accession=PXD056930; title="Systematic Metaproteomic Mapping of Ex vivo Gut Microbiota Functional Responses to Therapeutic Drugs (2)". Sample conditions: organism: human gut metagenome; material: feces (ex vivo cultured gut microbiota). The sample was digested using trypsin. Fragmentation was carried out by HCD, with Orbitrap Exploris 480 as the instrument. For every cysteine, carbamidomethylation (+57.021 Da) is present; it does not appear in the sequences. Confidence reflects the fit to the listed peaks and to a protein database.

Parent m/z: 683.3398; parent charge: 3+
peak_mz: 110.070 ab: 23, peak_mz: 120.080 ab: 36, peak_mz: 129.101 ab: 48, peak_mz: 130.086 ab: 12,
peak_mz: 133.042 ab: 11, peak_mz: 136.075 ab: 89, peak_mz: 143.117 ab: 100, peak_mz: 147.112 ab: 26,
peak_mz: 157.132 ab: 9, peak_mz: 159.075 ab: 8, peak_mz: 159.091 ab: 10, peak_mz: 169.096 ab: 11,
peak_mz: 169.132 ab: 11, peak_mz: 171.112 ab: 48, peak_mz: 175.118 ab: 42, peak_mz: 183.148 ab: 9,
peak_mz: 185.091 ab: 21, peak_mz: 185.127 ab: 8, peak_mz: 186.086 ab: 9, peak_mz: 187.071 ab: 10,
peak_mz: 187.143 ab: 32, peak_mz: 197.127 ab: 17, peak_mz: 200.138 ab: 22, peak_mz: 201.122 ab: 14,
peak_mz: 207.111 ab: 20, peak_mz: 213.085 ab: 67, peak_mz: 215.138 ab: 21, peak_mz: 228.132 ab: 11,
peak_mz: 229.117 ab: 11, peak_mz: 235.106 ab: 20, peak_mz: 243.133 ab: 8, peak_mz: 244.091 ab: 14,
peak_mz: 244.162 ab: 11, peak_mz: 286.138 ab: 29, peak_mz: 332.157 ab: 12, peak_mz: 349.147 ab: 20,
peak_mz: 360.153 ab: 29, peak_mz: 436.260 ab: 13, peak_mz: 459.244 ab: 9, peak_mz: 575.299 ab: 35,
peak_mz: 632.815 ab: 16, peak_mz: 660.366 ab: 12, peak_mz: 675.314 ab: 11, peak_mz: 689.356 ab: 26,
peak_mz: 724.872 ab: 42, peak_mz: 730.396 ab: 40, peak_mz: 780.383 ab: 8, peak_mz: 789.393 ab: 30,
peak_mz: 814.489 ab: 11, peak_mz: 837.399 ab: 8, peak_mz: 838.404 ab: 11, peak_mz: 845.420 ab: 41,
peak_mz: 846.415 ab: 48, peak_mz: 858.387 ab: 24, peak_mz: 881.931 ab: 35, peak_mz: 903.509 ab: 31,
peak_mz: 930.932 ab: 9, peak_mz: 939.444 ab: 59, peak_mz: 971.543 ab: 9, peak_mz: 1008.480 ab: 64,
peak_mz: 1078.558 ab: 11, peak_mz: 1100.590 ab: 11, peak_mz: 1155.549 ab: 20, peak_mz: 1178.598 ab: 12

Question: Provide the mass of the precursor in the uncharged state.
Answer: The value is 2046.998 Da, the product of (m/z − 1.00728) and 3.

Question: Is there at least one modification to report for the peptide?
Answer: Nope.

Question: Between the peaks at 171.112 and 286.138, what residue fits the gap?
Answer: The gap is 115.026, which matches aspartate (D), residue mass 115.027.

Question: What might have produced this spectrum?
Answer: GLDANEAIDYDRVEQLAR
Conf.: very strong, 99%
Not ruled out: -

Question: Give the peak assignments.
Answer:
- 136.075: immonium Y
- 143.117: a2
- 157.132: int. AI-CO
- 159.075: int. DA-CO
- 171.112: b2
- 175.118: y1
- 185.127: int. AI
- 186.086: int. AN
- 187.071: int. DA
- 201.122: int. LD-CO
- 229.117: int. LD
- 244.091: int. NE
- 286.138: b3
- 436.260: y7++
- 575.299: y9++
- 632.815: y10++
- 689.356: y11++
- 724.872: y12++
- 780.383: y13-H2O++
- 789.393: y13++
- 846.415: y14++
- 881.931: y15++
- 930.932: y16-NH3++
- 939.444: y16++

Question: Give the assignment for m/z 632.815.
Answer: m/z 632.815 is due to y10++, that is, the last 10 residues (DYDRVEQLAR), charge 2+.

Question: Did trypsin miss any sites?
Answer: The peptide has 1, after R12.

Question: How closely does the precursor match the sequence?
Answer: Expected m/z 683.3396; deviation +0.3 ppm.